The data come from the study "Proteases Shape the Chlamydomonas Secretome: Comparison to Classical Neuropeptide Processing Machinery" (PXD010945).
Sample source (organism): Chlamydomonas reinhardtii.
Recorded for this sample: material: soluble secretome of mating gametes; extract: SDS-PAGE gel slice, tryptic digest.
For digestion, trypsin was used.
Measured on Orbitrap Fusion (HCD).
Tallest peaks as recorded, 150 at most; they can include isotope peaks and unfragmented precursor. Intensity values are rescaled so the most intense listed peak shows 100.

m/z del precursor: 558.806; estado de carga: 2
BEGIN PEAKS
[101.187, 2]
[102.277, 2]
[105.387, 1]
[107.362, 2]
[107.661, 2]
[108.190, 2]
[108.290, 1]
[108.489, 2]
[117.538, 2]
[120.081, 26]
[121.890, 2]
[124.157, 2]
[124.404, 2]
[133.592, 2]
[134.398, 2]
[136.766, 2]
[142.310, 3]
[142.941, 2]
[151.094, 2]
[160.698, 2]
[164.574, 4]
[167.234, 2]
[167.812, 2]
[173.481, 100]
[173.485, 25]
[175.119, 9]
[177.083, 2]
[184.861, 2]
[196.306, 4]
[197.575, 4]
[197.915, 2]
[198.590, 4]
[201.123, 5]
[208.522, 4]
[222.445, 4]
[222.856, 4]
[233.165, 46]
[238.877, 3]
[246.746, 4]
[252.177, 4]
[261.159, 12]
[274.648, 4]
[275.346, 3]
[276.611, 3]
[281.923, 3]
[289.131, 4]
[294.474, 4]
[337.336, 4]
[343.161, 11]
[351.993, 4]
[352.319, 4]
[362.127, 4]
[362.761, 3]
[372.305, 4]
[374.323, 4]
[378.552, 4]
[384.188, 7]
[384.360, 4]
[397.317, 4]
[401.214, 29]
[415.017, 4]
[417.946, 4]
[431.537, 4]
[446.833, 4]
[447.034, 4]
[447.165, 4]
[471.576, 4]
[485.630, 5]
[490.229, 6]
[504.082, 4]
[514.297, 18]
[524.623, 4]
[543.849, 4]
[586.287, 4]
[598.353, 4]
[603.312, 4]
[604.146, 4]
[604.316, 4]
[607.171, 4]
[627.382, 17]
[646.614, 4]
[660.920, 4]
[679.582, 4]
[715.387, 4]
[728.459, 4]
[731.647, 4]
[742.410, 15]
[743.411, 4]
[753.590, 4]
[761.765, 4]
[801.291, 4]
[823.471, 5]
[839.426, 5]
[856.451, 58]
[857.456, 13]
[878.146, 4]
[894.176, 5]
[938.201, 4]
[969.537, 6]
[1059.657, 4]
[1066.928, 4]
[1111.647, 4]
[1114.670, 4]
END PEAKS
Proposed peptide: FLNDLLPER
Confidence: 99%
PTMs: none
Monoisotopic mass: 1115.5975 Da
Matched intensity: 42%
Cleavages seen: 7 of 8
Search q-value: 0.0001
Protein's organism: Chlamydomonas reinhardtii
Neutral mass: 1115.597 Da
Interpreted peaks:
120.081	immonium F
175.119	y1
233.165	a2
261.159	b2
343.161	internal-LND
384.188	y3-NH3
401.214	y3
490.229	b4
514.297	y4
586.287	b5-NH3
603.312	b5
627.382	y5
742.410	y6
743.411	y6 isotope
839.426	y7-NH3
856.451	y7
857.456	y7 isotope
969.537	y8